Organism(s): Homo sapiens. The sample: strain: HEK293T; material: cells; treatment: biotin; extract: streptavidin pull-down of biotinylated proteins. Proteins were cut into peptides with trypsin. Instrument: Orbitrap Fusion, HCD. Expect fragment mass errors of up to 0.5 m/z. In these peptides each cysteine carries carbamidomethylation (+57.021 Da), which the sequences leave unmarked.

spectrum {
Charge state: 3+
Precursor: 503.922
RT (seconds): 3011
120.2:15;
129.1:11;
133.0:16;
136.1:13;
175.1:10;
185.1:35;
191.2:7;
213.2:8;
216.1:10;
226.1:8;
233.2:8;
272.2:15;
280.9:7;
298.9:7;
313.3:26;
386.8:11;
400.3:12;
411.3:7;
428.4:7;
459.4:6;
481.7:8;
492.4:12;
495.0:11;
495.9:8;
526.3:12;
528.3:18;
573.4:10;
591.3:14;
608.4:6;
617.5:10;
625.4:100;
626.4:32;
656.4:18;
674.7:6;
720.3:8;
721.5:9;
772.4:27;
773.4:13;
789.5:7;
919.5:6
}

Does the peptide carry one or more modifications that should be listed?
Yes. To be listed: oxidation on M6.

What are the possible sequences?
VLTNYM[Oxidation]FPQQPR - 0.99

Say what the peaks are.
imm(F) = 120.2, imm(Y) = 136.1, y1 = 175.1, a2 = 185.1, b2 = 213.2, y2 = 272.2, y5^2 = 313.3, y6^2 = 386.8, y3 = 400.3, b4-NH3 = 411.3, b4 = 428.4, y4 = 528.3, b5-H2O = 573.4, b5 = 591.3, y5-NH3 = 608.4, y5 = 625.4, y5 M+1 = 626.4, y6 = 772.4, y6 M+1 = 773.4, y7 = 919.5

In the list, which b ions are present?
b2, b4 and b5.

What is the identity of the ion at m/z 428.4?
The peak at m/z 428.4 comes from b4, that is, the first 4 residues (VLTN), charge 1+.

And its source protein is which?
Erbin (ERBIN, Q96RT1), residues 421 to 432; the same sequence is also encoded elsewhere (other genes: 1).

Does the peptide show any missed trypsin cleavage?
No site was missed.